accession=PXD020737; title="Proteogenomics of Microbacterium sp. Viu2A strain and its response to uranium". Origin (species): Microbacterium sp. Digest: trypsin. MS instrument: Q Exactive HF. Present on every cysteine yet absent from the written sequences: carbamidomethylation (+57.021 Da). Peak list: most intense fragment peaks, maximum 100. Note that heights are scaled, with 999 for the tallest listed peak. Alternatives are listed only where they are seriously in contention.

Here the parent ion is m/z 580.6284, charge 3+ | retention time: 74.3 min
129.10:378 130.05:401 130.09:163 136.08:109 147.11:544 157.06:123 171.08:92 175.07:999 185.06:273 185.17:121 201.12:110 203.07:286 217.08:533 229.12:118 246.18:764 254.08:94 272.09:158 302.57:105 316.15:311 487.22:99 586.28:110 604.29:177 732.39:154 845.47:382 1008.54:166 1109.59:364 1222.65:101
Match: DSSEVLTYIKENDVK
Estimated confidence: high, 99%
Molecular formula: C75H122N18O29
Monoisotopic mass: 1738.8625 Da
Intensity explained: 86%
Backbone bonds with an ion: 8 of 14
Source protein: Type I glutamate--ammonia ligase (glnA, A0ACD4BAB0)
Protein positions: 4-18
Measured neutral mass: 1738.863 Da
Residues the ladder does not order: D1-S2, S3-L6, E11-D13
Explained peaks: 147.11 = y1; 246.18 = y2; 604.29 = y5; 732.39 = y6; 845.47 = y7; 1008.54 = y8; 1109.59 = y9; 203.07 = b2; 129.10 = y1-H2O; 130.09 = y1-NH3; 586.28 = y5-H2O; 185.06 = b2-H2O; 272.09 = b3-H2O; 175.07 = a2; 201.12 = int(EV-CO); 217.08 = int(SE); 229.12 = int(EV); 316.15 = int(SEV); 487.22 = int(KEND); 136.08 = imm. Y